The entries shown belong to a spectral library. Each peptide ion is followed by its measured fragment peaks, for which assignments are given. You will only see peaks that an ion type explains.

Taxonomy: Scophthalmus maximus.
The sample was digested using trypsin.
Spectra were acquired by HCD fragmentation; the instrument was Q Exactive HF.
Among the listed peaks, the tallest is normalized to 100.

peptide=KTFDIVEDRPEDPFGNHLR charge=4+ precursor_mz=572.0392
110.071 19 immonium H
120.081 87 immonium F
175.120 21 y1
288.203 43 y2
364.151 13 int TFD
420.728 58 y7(2+)
492.238 14 b4
539.301 17 y4
567.543 11 prec-H2O(4+)
567.788 40 prec-NH3(4+)
568.044 12 prec-NH3(4+) iso1
596.326 72 y5
669.338 14 y11(2+)
714.345 19 b12-H2O(2+)
714.838 29 b12-NH3(2+)
723.350 100 b12(2+)
726.846 19 y12(2+)
727.348 26 y12(2+) iso1
771.874 19 b13(2+)
791.376 39 y13(2+)
840.448 30 y7
840.905 71 y14(2+)
897.451 31 y15(2+)
946.461 12 y16-NH3(2+)
954.957 62 y16(2+)
Conf.: 0.99